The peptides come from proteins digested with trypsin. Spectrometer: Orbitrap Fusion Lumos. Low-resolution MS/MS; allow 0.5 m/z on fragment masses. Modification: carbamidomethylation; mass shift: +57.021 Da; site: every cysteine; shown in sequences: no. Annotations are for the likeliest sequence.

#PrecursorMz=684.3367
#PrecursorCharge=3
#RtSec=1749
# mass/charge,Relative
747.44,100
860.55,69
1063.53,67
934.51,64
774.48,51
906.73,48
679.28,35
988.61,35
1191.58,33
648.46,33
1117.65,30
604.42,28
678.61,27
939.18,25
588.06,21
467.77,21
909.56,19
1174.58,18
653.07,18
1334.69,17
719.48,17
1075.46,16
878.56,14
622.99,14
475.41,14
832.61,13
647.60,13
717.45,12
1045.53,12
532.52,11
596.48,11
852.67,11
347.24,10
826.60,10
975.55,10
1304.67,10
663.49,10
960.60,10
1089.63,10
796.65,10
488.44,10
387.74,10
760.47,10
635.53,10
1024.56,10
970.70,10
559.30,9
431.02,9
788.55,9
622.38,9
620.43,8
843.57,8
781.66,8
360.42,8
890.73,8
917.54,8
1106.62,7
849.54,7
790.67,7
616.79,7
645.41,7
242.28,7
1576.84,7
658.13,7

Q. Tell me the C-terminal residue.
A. R = arginine.

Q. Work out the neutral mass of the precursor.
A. Taking the proton mass 1.00728 off the m/z and then multiplying by 3 gives 2049.988 Da.

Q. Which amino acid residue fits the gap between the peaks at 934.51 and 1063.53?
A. The separation is 129.02, consistent with glutamate (E) at residue mass 129.04.

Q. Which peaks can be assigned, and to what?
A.
347.24 → y3+ +GDR
475.41 → y4+ +K
604.42 → y5+ +E
717.45 → y6+ +I
774.48 → y7+ +G
387.74 → y7++
934.51 → y8+ +C
467.77 → y8++
1063.53 → y9+ +E
532.52 → y9++
1191.58 → y10+ +Q
596.48 → y10++
1304.67 → y11+ +L
653.07 → y11++
781.66 → y14++ +SAV
622.38 → y16+++ +RF
648.46 → b6+
747.44 → b7+ +V
860.55 → b8+ +L
431.02 → b8++
988.61 → b9+ +Q
1117.65 → b10+ +E
1334.69 → b12+ +CG
1576.84 → b14+ +IE
939.18 → b17++ +KGD
917.54 → y8-NH3+
1045.53 → y9-H2O+
1174.58 → y10-NH3+
843.57 → b8-NH3+
620.43 → a6+
719.48 → a7+
559.30 → b5-H2O+ or b10++
588.06 → b16+++ or y10-NH3++
678.61 → parent-H2O+++

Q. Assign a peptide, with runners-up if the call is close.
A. ADRFSAVLQECGIEKGDR
Conf.: 99%
Not ruled out: none close